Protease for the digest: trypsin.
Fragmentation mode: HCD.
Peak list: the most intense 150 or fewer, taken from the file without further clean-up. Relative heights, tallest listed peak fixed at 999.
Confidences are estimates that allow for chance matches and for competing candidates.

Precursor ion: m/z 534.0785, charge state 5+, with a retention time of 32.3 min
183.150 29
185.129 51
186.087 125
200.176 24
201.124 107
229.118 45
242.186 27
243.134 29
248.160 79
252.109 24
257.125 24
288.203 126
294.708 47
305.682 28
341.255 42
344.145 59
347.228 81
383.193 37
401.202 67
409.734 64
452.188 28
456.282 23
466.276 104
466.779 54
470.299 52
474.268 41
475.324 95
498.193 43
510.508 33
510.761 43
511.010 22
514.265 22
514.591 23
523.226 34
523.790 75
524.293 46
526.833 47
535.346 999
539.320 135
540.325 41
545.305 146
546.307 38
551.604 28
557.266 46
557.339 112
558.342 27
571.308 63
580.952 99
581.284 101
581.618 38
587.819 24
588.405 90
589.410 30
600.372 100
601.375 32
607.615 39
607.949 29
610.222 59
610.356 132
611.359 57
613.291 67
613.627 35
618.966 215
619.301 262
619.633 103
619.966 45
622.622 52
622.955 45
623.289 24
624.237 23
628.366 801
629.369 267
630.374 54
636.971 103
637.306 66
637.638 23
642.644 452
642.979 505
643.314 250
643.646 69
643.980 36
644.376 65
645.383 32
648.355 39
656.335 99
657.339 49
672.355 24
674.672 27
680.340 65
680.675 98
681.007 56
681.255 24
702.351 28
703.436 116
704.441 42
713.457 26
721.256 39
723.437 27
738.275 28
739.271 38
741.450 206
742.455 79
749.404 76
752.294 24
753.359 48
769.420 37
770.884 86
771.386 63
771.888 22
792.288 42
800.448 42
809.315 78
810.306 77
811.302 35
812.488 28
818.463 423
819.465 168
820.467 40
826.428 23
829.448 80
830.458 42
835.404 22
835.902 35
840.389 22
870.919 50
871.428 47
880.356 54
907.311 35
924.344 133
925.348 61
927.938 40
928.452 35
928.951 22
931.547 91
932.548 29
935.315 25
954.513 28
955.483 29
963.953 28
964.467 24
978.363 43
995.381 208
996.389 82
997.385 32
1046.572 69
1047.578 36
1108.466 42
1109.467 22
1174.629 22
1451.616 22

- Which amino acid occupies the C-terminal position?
  Lysine, i.e. K.

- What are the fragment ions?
  m/z 248.160: y2 +TK
m/z 347.228: y3 +V
m/z 475.324: y4 +K
m/z 588.405: y5 +L
m/z 294.708: y5^2
m/z 703.436: y6 +D
m/z 818.463: y7 +D
m/z 409.734: y7^2
m/z 931.547: y8 +I
m/z 466.276: y8^2
m/z 1046.572: y9 +D
m/z 523.790: y9^2
m/z 1174.629: y11 +GA
m/z 587.819: y11^2
m/z 702.351: y13^2 +ND
m/z 770.884: y14^2 +H
m/z 835.404: y15^2 +E
m/z 870.919: y16^2 +A
m/z 580.952: y16^3
m/z 927.938: y17^2 +N
m/z 618.966: y17^3
m/z 642.644: y18^3 +A
m/z 680.340: y19^3 +I
m/z 341.255: b3 +KVL
m/z 470.299: b4 +E
m/z 628.366: b6 +SA
m/z 741.450: b7 +I
m/z 812.488: b8 +A
m/z 800.448: y7-H2O
m/z 539.320: b5-H2O
m/z 610.356: b6-H2O
m/z 305.682: b6-H2O^2
m/z 723.437: b7-H2O
m/z 200.176: a2
m/z 600.372: a6
m/z 713.457: a7
m/z 185.129: AI internal
m/z 186.087: AN internal
m/z 201.124: VT internal
m/z 229.118: DI internal
m/z 242.186: LK internal
m/z 243.134: LE internal
m/z 252.109: HN internal
m/z 257.125: ANA internal
m/z 344.145: DID internal
m/z 401.202: LESA internal
m/z 452.188: NAEH internal
m/z 456.282: DLKV internal
m/z 466.779: y8^2 iso1
m/z 524.293: y9^2 iso1
m/z 540.325: b5-H2O iso1
m/z 581.284: y16^3 iso1
m/z 581.618: y16^3 iso2
m/z 589.410: y5 iso1
m/z 601.375: a6 iso1
m/z 611.359: b6-H2O iso1
m/z 619.301: y17^3 iso1
m/z 619.633: y17^3 iso2
m/z 619.966: y17^3 iso3
m/z 629.369: b6 iso1
m/z 630.374: b6 iso2
m/z 642.979: y18^3 iso1
m/z 643.314: y18^3 iso2
m/z 643.646: y18^3 iso3
m/z 680.675: y19^3 iso1
m/z 681.007: y19^3 iso2
m/z 704.441: y6 iso1
m/z 742.455: b7 iso1
m/z 771.386: y14^2 iso1
m/z 771.888: y14^2 iso2
m/z 819.465: y7 iso1
m/z 820.467: y7 iso2
m/z 835.902: y15^2 iso1
m/z 871.428: y16^2 iso1
m/z 932.548: y8 iso1
m/z 1047.578: y9 iso1

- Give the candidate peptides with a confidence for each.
  KVLESAIANAEHNDGADIDDLKVTK (very high)

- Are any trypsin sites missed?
  2, on the C-terminal side of K1 and K22.

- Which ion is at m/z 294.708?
  The ion observed at m/z 294.708 is y5^2. It represents the last 5 residues (LKVTK), charge 2+.

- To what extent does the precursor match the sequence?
  Compared with the calculated m/z (534.0785), the error amounts to +0.1 ppm.

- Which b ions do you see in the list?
  b3, b4, b6, b7 and b8.